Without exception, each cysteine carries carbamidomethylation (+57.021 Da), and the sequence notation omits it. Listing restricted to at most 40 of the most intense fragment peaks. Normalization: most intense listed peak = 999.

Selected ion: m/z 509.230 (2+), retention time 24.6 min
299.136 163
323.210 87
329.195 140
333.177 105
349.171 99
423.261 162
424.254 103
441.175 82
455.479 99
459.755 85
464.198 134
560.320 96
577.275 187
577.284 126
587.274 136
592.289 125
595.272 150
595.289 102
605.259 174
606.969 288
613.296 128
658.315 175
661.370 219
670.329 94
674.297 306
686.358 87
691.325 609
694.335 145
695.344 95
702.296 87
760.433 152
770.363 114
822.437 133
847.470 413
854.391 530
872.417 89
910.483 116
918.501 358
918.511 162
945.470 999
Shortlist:
- YYNLDDSK, probability 0.99
Intensity explained: 27%; Backbone bonds with an ion: 5 of 7; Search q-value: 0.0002; Order taken from the database: D6-K8
Peak assignments:
m/z 349.171: y3
m/z 464.198: y4
m/z 577.284: y5
m/z 691.325: y6
m/z 854.391: y7
m/z 441.175: b3
m/z 674.297: y6-NH3
m/z 299.136: a2

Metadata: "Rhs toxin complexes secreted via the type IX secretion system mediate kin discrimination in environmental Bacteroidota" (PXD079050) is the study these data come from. Sample from Chryseobacterium nematophagum. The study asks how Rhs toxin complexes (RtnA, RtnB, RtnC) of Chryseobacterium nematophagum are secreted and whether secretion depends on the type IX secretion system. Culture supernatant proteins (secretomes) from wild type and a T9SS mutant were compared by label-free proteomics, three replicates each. Sample details: material: culture supernatant (secreted proteins); time: overnight culture; extract: TCA precipitation. The enzyme used for digestion was trypsin. Note that the instrument was timsTOF HT.